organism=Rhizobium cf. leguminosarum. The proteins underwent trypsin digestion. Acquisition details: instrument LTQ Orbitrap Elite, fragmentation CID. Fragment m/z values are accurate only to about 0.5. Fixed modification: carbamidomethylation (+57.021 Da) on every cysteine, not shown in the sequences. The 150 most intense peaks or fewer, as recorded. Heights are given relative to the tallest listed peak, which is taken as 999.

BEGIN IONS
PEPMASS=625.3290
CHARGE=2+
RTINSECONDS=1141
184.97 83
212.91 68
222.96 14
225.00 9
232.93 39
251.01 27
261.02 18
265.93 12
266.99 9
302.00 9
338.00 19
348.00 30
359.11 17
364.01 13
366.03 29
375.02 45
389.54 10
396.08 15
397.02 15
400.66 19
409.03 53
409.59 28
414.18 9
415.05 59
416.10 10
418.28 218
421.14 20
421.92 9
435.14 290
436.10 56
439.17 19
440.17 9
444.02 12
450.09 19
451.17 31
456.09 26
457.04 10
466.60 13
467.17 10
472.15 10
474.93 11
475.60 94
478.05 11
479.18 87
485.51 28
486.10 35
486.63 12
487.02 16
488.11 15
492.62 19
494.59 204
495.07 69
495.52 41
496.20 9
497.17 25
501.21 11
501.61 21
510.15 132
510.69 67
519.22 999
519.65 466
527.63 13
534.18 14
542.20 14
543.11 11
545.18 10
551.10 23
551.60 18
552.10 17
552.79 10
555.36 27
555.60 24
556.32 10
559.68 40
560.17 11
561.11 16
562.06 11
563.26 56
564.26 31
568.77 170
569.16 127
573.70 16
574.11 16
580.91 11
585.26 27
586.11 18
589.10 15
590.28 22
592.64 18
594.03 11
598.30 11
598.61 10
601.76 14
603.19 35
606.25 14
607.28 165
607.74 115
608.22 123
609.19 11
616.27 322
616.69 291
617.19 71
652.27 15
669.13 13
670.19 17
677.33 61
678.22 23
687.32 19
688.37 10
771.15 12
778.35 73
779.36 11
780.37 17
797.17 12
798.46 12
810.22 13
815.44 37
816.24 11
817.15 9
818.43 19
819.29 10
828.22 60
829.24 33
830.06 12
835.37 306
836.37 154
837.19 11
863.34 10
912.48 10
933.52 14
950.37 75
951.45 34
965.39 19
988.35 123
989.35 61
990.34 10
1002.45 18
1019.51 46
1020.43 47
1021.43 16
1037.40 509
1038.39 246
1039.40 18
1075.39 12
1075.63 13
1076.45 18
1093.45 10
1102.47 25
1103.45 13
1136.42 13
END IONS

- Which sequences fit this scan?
  LVSDGTNKPYR
Confidence: 0.99

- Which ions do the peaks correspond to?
    519.22 y9++
  1037.40 y9
  616.27 precursor-H2O++
  835.37 y7
  435.14 y3
  1038.39 y9 13C
  418.28 y7++
  568.77 y10++
  836.37 y7 13C
  510.15 y9-H2O++
  475.60 y8++
  184.97 a2
  950.37 y8
  778.35 y6
  677.33 y5
  415.05 b4
  436.10 y3 13C
  563.26 y4
  1020.43 y9-NH3
  1019.51 y9-H2O
  815.44 b8
  951.45 y8 13C
  678.22 y5 13C
  1021.43 y9-NH3 13C
  779.36 y6 13C
  816.24 b8 13C
  416.10 b4 13C